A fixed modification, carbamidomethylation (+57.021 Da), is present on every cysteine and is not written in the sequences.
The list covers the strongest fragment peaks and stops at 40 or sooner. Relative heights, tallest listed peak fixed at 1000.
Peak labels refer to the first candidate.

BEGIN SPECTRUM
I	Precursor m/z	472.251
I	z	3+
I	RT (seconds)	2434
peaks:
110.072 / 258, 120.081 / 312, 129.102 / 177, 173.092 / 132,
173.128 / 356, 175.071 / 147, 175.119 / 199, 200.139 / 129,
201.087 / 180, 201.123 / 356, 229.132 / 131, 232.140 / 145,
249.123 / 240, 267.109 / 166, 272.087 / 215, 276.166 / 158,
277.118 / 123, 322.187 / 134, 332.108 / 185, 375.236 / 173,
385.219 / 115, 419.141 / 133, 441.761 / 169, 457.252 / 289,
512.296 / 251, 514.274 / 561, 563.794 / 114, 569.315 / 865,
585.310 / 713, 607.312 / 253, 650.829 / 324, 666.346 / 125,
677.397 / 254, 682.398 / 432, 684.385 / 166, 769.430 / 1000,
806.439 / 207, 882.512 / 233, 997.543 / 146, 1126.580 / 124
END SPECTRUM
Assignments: 110.07 is imm H, 129.10 is a1, 173.13 is int(LS-CO), 175.07 is int(SS), 175.12 is y1, 201.12 is int(LS), 276.17 is y2, 375.24 is y3, 385.22 is y7 2+, 441.76 is y8 2+, 512.30 is y4, 569.32 is y5, 682.40 is y6, 769.43 is y7, 882.51 is y8, 997.54 is y9
Suggested sequence: (carb)-ISSSDLSLGHVTR
P(correct): 0.90
Elemental formula: C58H99N19O22
Protein: Sedoheptulokinase (SHPK, Q9UHJ6)
Protein positions: 388-400
Taxon: Homo sapiens

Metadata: The sample analysed here came from Homo sapiens. Proteins were digested with trypsin. Acquired with HCD fragmentation.